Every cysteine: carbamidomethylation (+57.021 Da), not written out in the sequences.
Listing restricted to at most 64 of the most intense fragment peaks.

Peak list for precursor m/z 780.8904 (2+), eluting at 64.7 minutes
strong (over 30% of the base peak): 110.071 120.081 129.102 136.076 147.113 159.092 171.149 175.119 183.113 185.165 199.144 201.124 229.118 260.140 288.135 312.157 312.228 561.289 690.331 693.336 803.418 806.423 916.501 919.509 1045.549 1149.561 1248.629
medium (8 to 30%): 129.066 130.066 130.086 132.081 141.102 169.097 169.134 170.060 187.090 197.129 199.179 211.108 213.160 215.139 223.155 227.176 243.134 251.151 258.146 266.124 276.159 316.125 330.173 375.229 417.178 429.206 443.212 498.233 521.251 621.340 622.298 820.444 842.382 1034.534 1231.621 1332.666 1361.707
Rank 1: EVTWEILEGEVEK
ID confidence: 0.99
Mods: none; Elemental formula: C70H109N15O25; Error: -3.6 ppm; Explained intensity: 38%; Bonds covered: 10 of 12; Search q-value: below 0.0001; Protein match: Lupus La protein homolog (SSB, G1SZ76); Position in protein: 300-312
Interpreted peaks: y1-H2O 129.10 | y1-NH3 130.09 | y1 147.11 | imm(W) 159.09 | a2 201.12 | b2-H2O 211.11 | b2 229.12 | y2-H2O 258.15 | y2 276.16 | b3-H2O 312.16 | b3 330.17 | y3 375.23 | int(TWE) 417.18 | b4-H2O 498.23 | y5 561.29 | y6 690.33 | y7 803.42 | y8 916.50 | y9 1045.55 | y10 1231.62 | y11 1332.67

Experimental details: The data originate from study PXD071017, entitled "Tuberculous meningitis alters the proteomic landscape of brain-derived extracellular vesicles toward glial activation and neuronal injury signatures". Sample origin: Oryctolagus cuniculus. The proteins underwent trypsin digestion. Instrument for these spectra: Orbitrap Exploris 240.